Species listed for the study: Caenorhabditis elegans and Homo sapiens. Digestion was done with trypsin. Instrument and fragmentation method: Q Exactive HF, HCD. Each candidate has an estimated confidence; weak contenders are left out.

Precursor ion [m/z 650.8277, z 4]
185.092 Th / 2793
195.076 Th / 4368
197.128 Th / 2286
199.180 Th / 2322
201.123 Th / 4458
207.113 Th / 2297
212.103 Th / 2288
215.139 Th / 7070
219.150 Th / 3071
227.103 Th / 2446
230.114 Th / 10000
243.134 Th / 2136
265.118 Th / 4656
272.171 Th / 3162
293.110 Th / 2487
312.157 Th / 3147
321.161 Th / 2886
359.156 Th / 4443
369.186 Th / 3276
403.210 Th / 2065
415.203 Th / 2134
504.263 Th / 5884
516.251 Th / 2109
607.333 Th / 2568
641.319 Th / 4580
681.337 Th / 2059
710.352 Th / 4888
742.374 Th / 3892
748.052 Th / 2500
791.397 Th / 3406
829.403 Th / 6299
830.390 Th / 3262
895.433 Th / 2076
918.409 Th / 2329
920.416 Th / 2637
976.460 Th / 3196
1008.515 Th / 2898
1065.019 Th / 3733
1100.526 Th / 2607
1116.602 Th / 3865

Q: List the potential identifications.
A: TQEISLLRPSPSGEEFSTHTMPR
Probability: 99%

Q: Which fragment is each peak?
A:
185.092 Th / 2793 int(PS)
195.076 Th / 4368 unassigned
197.128 Th / 2286 unassigned
199.180 Th / 2322 unassigned
201.123 Th / 4458 int(IS)
207.113 Th / 2297 unassigned
212.103 Th / 2288 b2-H2O
215.139 Th / 7070 int(EI-CO)
219.150 Th / 3071 unassigned
227.103 Th / 2446 unassigned
230.114 Th / 10000 b2
243.134 Th / 2136 int(EI)
265.118 Th / 4656 unassigned
272.171 Th / 3162 y2
293.110 Th / 2487 unassigned
312.157 Th / 3147 y5-H2O^2
321.161 Th / 2886 y5^2
359.156 Th / 4443 b3
369.186 Th / 3276 unassigned
403.210 Th / 2065 y3
415.203 Th / 2134 y7^2
504.263 Th / 5884 y4
516.251 Th / 2109 unassigned
607.333 Th / 2568 unassigned
641.319 Th / 4580 y5
681.337 Th / 2059 y18^3
710.352 Th / 4888 y19^3
742.374 Th / 3892 y6
748.052 Th / 2500 y20^3
791.397 Th / 3406 unassigned
829.403 Th / 6299 y7
830.390 Th / 3262 y15^2
895.433 Th / 2076 unassigned
918.409 Th / 2329 unassigned
920.416 Th / 2637 unassigned
976.460 Th / 3196 y8
1008.515 Th / 2898 unassigned
1065.019 Th / 3733 y19^2
1100.526 Th / 2607 unassigned
1116.602 Th / 3865 unassigned